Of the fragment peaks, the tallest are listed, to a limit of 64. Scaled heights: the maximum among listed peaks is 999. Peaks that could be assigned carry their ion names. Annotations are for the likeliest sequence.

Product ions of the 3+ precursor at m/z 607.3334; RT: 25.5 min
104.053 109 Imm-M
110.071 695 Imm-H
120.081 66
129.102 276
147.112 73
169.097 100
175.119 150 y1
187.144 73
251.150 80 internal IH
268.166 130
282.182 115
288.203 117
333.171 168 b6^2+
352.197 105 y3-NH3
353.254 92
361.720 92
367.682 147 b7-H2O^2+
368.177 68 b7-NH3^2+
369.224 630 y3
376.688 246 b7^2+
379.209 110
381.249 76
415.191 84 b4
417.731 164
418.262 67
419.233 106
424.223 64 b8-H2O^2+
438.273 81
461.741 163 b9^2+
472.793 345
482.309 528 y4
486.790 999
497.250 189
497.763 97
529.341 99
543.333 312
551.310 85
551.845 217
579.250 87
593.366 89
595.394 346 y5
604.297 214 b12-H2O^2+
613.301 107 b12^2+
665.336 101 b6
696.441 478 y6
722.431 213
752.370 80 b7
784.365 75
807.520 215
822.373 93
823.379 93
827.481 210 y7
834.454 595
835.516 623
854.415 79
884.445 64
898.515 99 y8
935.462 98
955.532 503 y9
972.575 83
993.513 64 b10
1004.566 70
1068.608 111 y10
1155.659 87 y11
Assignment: NGKDIHSIGAMTILPPR (prob. 99%)
Modifications: none; Calculated mass: 1818.9774 Da; Mass error: +0.5 ppm; Matched intensity: 46%; Protein match: Uncharacterized protein (Amuc_1731, B2UMJ3); Species: Akkermansia muciniphila; Measured neutral mass: 1818.978 Da; Order not shown by the fragments: N1-D4, I5-H6
Probable second peptide in the scan: IPAVPPVCPPPK [z=2] - 147.112 y1; 282.182 b3; 381.249 b4; 438.273 y4; 834.454 y8; 1004.566 y10

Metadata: In terms of species, the sample is from Akkermansia muciniphila ATCC BAA-835. Conditions of this sample: strain: MucT (ATCC BAA-835); material: cells; medium: basal medium; treatment: vehicle control; time: 21 h. Digestion of the proteins employed trypsin. Acquisition details: instrument Orbitrap Exploris 480, fragmentation HCD.